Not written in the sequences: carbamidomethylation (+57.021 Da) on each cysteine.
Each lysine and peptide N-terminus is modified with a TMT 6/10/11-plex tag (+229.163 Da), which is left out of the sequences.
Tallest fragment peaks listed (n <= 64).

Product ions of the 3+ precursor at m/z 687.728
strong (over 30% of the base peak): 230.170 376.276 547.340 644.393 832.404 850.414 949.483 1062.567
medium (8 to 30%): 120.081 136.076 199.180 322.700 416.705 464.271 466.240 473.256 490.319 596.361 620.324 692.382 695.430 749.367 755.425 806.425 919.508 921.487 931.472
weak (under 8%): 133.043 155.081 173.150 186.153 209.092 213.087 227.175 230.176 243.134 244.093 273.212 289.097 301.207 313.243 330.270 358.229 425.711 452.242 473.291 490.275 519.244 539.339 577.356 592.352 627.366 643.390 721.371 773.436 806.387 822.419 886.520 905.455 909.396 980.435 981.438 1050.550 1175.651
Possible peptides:
1. QDFETVLLLEPGNK: 0.99
Bonds covered: 13 of 13
Protein match: RNA polymerase II-associated protein 3 (RPAP3, Q9H6T3)
Position in protein: 371-384
Taxon: Homo sapiens
Precursor neutral mass: 2060.162 Da
Residues the ladder does not order: none
Ions assigned:
y1: 376.276
y2: 490.319
y3: 547.340
y4: 644.393
y4^2+: 322.700
y5: 773.436
y6: 886.520
b1: 358.229
b2: 473.256
b3: 620.324
b4: 749.367
b5: 850.414
b6: 949.483
b7: 1062.567
b8: 1175.651
y2-NH3: 473.291
y4-NH3: 627.366
y5-H2O: 755.425
b5-H2O: 832.404
b6-H2O: 931.472
a4: 721.371
a5: 822.419
a6: 921.487
PG internal: 155.081
LL-CO internal: 199.180
LL internal: 227.175
LE internal: 243.134
Imm-F: 120.081
intact tag: 230.170

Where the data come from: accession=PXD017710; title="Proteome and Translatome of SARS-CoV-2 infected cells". Species of origin: Homo sapiens. The sample: run type: fraction series; material: cells; fraction: 4. Proteins were subjected to digestion with trypsin. The instrument in this experiment was Q Exactive HF; ions were fragmented by HCD.